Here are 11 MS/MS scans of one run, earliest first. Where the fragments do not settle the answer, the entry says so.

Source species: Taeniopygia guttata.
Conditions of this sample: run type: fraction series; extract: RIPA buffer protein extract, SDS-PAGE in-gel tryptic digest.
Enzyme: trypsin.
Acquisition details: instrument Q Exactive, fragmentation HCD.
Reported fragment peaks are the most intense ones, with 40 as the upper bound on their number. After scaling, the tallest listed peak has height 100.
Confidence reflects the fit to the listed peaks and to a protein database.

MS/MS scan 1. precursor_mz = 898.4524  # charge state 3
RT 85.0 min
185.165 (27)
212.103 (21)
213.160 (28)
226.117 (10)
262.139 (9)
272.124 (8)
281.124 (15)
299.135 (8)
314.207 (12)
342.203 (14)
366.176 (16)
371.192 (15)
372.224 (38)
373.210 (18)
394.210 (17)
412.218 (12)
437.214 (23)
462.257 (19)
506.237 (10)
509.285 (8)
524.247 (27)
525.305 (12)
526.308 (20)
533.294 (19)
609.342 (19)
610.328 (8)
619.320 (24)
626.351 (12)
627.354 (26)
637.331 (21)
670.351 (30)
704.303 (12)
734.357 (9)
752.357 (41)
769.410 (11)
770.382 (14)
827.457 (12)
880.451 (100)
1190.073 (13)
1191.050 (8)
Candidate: VLTPTQVQHRPTSIEWDGC(+57.02)DPQK isolated at M+1, 60%
Annotation: 185.17: a2 | 213.16: b2 | 314.21: b3 | 372.22: y3 | 704.30: y6

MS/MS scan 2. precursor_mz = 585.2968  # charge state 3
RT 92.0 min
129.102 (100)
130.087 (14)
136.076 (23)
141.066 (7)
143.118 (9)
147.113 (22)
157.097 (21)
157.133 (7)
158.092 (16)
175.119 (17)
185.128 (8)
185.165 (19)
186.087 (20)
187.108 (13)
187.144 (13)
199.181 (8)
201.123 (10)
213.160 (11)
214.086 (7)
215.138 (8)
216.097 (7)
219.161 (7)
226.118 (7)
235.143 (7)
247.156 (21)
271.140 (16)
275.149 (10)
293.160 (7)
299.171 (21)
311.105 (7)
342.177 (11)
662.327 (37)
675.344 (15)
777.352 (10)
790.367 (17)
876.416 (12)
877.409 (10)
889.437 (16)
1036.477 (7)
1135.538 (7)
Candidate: GVNAIVYM(+15.99)VDAADRDK isolated at M+1, 90%
Mods: oxidation on M8
Bond coverage: 8 of 15
Annotation: 129.10: a2 | 130.09: y1-NH3 | 136.08: imm. Y | 147.11: y1 | 157.10: b2 | 157.13: int AI-CO | 158.09: int NA-CO | 185.13: int AI | 185.17: int IV-CO | 186.09: int NA | 213.16: int IV | 271.14: b3 | 299.17: int NAI | 311.11: int YM(+15.99) | 342.18: b4 | 675.34: y6 | 790.37: y7 | 889.44: y8 | 1036.48: y9 | 1135.54: y10-CH4SO

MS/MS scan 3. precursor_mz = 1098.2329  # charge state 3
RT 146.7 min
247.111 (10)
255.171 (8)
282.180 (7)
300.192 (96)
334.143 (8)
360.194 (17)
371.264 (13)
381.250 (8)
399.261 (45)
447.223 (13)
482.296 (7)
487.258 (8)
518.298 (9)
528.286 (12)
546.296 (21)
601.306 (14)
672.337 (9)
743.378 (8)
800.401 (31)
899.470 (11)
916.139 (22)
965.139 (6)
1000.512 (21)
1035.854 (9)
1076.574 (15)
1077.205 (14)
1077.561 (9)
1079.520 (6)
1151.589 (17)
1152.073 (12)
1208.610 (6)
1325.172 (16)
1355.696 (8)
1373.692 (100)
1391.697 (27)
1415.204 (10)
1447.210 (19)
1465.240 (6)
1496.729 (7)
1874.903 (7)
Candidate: SVLVM(+15.99)PPHIAAERPLTGDYEVTVGAAGGPGASR isolated at M+1, 90%
Mods: oxidation on M5
Bond coverage: 14 of 32
Annotation: 247.11: int VM(+15.99) | 282.18: b3-H2O | 300.19: b3 | 360.19: int LVM(+15.99) | 371.26: a4 | 381.25: b4-H2O | 399.26: b4 | 482.30: b5-CH4SO | 487.26: y5 | 518.30: a5 | 528.29: b5-H2O | 546.30: b5 | 601.31: y7 | 672.34: y8 | 743.38: y9 | 800.40: y10 | 899.47: y11 | 1000.51: y12 | 1151.59: y24++ | 1325.17: y27++ | 1373.69: y28++ | 1391.70: y15 | 1447.21: y29++ | 1496.73: y30++ | 1874.90: y20

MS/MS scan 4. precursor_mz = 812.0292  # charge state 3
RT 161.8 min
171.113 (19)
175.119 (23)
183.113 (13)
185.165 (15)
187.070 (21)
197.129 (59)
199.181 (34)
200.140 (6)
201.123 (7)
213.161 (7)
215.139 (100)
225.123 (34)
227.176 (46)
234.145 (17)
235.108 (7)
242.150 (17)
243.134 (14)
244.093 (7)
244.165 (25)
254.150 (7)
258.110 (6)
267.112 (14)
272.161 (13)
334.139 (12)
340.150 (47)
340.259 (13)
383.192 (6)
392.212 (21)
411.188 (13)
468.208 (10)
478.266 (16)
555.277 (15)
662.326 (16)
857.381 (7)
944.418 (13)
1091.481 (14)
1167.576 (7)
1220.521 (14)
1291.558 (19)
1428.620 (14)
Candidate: EIDAGEFIEHAEFSGNMYGTSK isolated at M+2, 90%
Mods: none
Bond coverage: 10 of 21
Annotation: 187.07: int DA | 215.14: a2 | 225.12: b2-H2O | 234.15: y2 | 235.11: int FS | 243.13: b2 | 244.09: int DAG | 258.11: int AGE | 334.14: int GEF | 340.15: b3-H2O | 392.21: y4 | 411.19: b4-H2O | 468.21: b5-H2O | 555.28: y5 | 857.38: y8 | 944.42: y9 | 1091.48: y10 | 1220.52: y11 | 1291.56: y12 | 1428.62: y13

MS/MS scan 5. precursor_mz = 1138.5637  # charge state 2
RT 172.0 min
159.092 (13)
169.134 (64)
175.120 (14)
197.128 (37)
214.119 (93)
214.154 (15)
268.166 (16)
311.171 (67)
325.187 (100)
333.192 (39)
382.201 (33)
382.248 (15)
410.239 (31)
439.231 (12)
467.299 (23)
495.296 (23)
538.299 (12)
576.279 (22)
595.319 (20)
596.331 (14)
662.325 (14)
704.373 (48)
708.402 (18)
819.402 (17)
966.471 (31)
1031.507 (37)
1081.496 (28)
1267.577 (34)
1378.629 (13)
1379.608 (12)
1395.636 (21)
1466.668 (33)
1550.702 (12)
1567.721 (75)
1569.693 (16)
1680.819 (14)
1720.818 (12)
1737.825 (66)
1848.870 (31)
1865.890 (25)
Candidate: VNPVQGITAQWDFDKNEWK isolated at M+1, 99%
Mods: none
Bond coverage: 15 of 18
Annotation: 159.09: imm. W | 169.13: int PV-CO | 197.13: int PV | 214.12: b2 | 311.17: b3 | 325.19: int PVQ | 333.19: y2 | 382.25: a4 | 410.24: b4 | 439.23: int NPVQ | 495.30: int PVQGI | 538.30: b5 | 576.28: y4 | 595.32: b6 | 704.37: y5 | 708.40: b7 | 819.40: y6 | 966.47: y7 | 1031.51: y17++ | 1081.50: y8 | 1267.58: y9 | 1395.64: y10 | 1466.67: y11 | 1550.70: y12-NH3 | 1567.72: y12 | 1737.83: y14 | 1848.87: y15-NH3 | 1865.89: y15

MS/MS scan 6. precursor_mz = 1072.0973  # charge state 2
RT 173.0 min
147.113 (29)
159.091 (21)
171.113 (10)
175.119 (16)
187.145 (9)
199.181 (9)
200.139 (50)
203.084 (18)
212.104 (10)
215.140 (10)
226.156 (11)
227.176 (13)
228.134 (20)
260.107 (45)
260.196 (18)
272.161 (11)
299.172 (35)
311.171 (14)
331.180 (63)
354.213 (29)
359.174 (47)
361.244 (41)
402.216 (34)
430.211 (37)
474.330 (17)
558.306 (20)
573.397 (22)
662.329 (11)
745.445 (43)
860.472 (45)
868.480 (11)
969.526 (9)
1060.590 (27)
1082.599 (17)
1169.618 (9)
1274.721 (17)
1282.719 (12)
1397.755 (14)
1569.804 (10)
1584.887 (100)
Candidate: MAGVAKPNVTISIN(+0.98)GDVITIK isolated at M+1, 90%
Mods: deamidation on N14
Bond coverage: 15 of 20
Annotation: 147.11: y1 | 171.11: int VA | 187.15: int TI-CO | 200.14: int AK | 203.08: b2 | 212.10: int PN | 215.14: int TI | 226.16: int KP | 228.13: int AGV | 260.11: b3 | 260.20: y2 | 299.17: int AGVA | 311.17: int PNV | 331.18: a4 | 359.17: b4 | 361.24: y3 | 402.22: a5 | 430.21: b5 | 474.33: y4 | 558.31: b6 | 573.40: y5 | 745.45: y7 | 860.47: y8 | 868.48: b9 | 969.53: b10 | 1060.59: y10 | 1082.60: b11 | 1274.72: y12 | 1282.72: b13 | 1397.76: b14 | 1569.80: b16 | 1584.89: y15

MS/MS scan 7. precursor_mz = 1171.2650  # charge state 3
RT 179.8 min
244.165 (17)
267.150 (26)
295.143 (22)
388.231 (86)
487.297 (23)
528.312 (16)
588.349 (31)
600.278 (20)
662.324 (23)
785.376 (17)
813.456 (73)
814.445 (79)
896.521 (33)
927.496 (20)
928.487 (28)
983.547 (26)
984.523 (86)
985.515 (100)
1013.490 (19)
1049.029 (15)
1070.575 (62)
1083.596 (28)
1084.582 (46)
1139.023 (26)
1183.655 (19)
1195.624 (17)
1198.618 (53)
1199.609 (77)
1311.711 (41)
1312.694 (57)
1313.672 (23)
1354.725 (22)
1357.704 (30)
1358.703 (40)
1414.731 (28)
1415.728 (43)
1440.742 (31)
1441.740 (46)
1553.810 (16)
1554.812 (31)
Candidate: LISKPQNLN(+0.98)DAYGPPSNFLEIDVGNPQTVGVGR isolated at M+1, 25% or LISKPQNLNDAYGPPSN(+0.98)FLEIDVGNPQTVGVGR isolated at M+1, 20% or LISKPQNLNDAYGPPSNFLEIDVGN(+0.98)PQTVGVGR isolated at M+1, 20% or LISKPQN(+0.98)LNDAYGPPSNFLEIDVGNPQTVGVGR isolated at M+1, 15%
Annotation, assuming the first: 388.23: y4 | 487.30: y5 | 588.35: y6 | 813.46: y8 | 927.50: y9 | 984.52: y10 | 1083.60: y11 | 1195.62: b11 | 1198.62: y12 | 1311.71: y13 | 1358.70: b12 | 1415.73: b13 | 1440.74: y14 | 1441.74: y14 iso1 | 1553.81: y15 | 1554.81: y15 iso1

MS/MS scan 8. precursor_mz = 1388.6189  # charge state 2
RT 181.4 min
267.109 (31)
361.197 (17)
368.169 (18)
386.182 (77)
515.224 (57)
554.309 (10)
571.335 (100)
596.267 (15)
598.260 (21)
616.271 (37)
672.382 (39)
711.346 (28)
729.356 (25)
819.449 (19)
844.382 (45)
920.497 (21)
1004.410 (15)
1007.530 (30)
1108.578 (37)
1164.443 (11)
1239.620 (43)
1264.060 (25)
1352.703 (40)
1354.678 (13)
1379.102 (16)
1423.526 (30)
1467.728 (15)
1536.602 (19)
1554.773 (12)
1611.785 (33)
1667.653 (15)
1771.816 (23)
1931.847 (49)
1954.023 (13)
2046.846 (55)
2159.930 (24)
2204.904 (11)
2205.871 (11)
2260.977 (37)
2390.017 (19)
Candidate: TFHETLDC(+57.02)C(+57.02)GSDIMTSTFTPLWR isolated at M+1, 99%
Mods: carbamidomethylation on C8 and carbamidomethylation on C9
Bond coverage: 19 of 22
Annotation: 267.11: int HE | 361.20: y2 | 368.17: b3-H2O | 386.18: b3 | 515.22: b4 | 554.31: y4-NH3 | 571.34: y4 | 598.26: b5-H2O | 616.27: b5 | 672.38: y5 | 711.35: b6-H2O | 729.36: b6 | 819.45: y6 | 844.38: b7 | 920.50: y7 | 1004.41: b8 | 1007.53: y8 | 1108.58: y9 | 1164.44: b9 | 1239.62: y10 | 1264.06: y21++ | 1352.70: y11 | 1379.10: p-H2O++ | 1423.53: b12 | 1467.73: y12 | 1536.60: b13 | 1554.77: y13 | 1611.79: y14 | 1667.65: b14 | 1771.82: y15 | 1931.85: y16 | 2204.90: b19

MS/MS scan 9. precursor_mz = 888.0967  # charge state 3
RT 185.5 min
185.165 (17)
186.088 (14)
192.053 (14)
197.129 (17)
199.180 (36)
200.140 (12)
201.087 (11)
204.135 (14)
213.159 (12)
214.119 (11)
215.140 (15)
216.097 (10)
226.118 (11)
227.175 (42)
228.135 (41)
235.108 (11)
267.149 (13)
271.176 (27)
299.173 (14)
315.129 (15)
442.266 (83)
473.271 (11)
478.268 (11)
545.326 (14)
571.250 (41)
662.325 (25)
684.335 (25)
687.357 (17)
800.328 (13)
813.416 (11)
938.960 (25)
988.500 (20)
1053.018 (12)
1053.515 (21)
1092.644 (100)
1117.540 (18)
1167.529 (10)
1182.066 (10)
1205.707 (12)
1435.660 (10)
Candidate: LGGAEEEVGADALWRMFHSYPPTK isolated at M+1, 90%
Mods: none
Bond coverage: 7 of 23
Annotation: 186.09: int GGA | 200.14: a3 | 228.14: b3 | 271.18: a4 | 299.17: b4 | 315.13: int GGAE | 442.27: y4 | 938.96: y16++ | 988.50: y17++ | 1053.02: y18++ | 1053.52: y18++ iso1 | 1117.54: y19++ | 1182.07: y20++

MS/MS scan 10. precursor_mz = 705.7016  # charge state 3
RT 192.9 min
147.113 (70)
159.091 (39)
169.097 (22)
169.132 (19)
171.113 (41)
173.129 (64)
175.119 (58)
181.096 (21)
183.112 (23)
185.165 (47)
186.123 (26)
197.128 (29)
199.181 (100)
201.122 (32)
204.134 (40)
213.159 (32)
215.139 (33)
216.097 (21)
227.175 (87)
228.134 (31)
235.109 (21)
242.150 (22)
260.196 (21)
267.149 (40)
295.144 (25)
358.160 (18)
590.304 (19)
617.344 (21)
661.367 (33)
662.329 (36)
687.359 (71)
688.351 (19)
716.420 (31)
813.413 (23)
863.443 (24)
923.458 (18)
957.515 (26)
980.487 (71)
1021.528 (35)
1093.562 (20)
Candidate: APLHEIFDGIGTM(+15.99)VQ(+0.98)EVLK isolated at M+1, 90%
Mods: oxidation on M13 and deamidation on Q15
Bond coverage: 10 of 18
Annotation: 147.11: y1 | 169.10: b2 | 228.13: int GIG | 260.20: y2 | 358.16: int VQ(+0.98)E | 617.34: y5 | 661.37: b6 | 716.42: y6 | 863.44: y7 | 923.46: b8 | 980.49: b9 | 1021.53: y9 | 1093.56: b10

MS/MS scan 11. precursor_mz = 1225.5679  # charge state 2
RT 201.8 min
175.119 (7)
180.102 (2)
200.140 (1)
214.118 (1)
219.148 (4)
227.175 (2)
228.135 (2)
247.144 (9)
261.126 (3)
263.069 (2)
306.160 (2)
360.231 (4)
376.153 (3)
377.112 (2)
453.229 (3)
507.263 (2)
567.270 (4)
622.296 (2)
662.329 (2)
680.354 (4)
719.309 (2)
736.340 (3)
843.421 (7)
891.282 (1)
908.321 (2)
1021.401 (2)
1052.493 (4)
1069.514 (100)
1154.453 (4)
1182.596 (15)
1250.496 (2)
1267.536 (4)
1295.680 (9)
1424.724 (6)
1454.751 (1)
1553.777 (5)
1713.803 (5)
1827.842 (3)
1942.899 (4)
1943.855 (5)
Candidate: VFIM(+15.99)DNC(+57.02)EELIPEYLNFMR isolated at M+1, 99%
Mods: oxidation on M4 and carbamidomethylation on C7
Bond coverage: 16 of 18
Annotation: 175.12: y1 | 200.14: int LN-CO | 219.15: a2 | 227.18: int LI | 228.14: int LN | 247.14: b2 | 261.13: int IM(+15.99) | 263.07: int M(+15.99)D | 306.16: y2 | 360.23: b3 | 376.15: int IM(+15.99)D | 377.11: int M(+15.99)DN | 453.23: y3 | 507.26: b4 | 567.27: y4 | 622.30: b5 | 680.35: y5 | 719.31: b6-NH3 | 736.34: b6 | 843.42: y6 | 1052.49: y8-NH3 | 1069.51: y8 | 1154.45: b9 | 1182.60: y9 | 1250.50: b10-NH3 | 1267.54: b10 | 1295.68: y10 | 1424.72: y11 | 1553.78: y12 | 1713.80: y13 | 1827.84: y14